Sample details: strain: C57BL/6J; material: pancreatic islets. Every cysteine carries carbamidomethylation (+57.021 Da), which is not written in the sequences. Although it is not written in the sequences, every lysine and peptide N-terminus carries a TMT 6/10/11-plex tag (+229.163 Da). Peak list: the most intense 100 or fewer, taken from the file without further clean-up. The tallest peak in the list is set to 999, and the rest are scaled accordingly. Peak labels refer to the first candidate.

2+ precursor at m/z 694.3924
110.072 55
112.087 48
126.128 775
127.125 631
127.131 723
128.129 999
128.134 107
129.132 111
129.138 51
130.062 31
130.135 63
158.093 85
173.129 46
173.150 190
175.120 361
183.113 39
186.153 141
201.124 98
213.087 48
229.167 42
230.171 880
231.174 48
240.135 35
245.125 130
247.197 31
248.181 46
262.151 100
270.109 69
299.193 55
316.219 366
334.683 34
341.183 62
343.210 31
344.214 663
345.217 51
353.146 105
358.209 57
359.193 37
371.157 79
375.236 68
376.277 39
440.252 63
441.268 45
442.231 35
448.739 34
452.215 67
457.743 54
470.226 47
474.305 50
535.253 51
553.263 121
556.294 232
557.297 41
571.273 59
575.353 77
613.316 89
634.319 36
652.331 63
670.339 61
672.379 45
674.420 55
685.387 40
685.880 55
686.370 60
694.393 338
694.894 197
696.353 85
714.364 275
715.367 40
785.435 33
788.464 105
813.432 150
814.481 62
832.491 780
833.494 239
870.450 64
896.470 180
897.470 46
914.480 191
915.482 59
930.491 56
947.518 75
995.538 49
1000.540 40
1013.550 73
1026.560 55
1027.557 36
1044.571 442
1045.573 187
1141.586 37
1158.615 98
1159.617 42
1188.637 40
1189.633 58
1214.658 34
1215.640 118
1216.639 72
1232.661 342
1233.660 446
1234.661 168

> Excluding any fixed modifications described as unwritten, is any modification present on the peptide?
Yes, the peptide bears deamidation on N3.

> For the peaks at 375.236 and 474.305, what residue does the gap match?
For a gap of 99.069, the match is valine (V), with residue mass 99.068.

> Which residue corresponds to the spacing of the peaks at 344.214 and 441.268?
They sit 97.054 apart, and that matches proline (P) (residue mass 97.053).

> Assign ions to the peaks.
128.129 reporter; 230.171 intact tag; 832.491 y8+; 126.128 reporter; 127.131 reporter; 344.214 b1+; 127.125 reporter; 1044.571 y10+; 316.219 a1+; 175.120 y1+; 694.393 prec++; 714.364 b5+; 833.494 y8+ M+1; 556.294 b3+; 694.894 prec++ M+1; 914.480 b7+; 1045.573 y10+ M+1; 896.470 b7-H2O+; 813.432 b6+; 245.125 y2-NH3+; 129.132 reporter; 128.134 reporter; 262.151 y2+; 201.124 int(TV); 613.316 b4+; 158.093 y1-NH3+; 696.353 b5-H2O+; 371.157 int(PN[Deamidated]GT); 575.353 y5+; 947.518 y9+; 1013.550 b8+; 270.109 int(PN[Deamidated]G); 375.236 y3+; 130.135 reporter; 814.481 y8-H2O+; 686.370 a5+; 571.273 int(PN[Deamidated]GTVT); 915.482 b7+ M+1; 358.209 y3-NH3+; 930.491 y9-NH3+; 685.880 prec-NH3++; 674.420 y6+; 1026.560 y10-H2O+; 129.138 reporter; 345.217 b1+ M+1; 474.305 y4+; 995.538 b8-H2O+; 231.174 intact tag M+1; 112.087 imm. R-NH3; 213.087 int(PN[Deamidated]); 470.226 int(PN[Deamidated]GTV); 897.470 b7-H2O+ M+1; 173.129 int(TV-CO); 441.268 b2+; 557.297 b3+ M+1; 715.367 b5+ M+1; 685.387 prec-H2O++; 183.113 int(TV-H2O); 359.193 int(GTVT); 1027.557 y10-H2O+ M+1; 785.435 a6+

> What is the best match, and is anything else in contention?
NPN[Deamidated]GTVTVISR
Confidence: 0.99

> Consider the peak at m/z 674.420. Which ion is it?
That peak, m/z 674.420, is y6+: the last 6 residues (VTVISR), charge 1+.

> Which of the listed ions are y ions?
y1, y2, y3, y4, y5, y6, y8, y9 and y10.

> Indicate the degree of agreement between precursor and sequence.
The calculated m/z equals 694.3908; accordingly, the error equals +2.4 ppm.

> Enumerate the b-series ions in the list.
b1, b2, b3, b4, b5, b6, b7 and b8.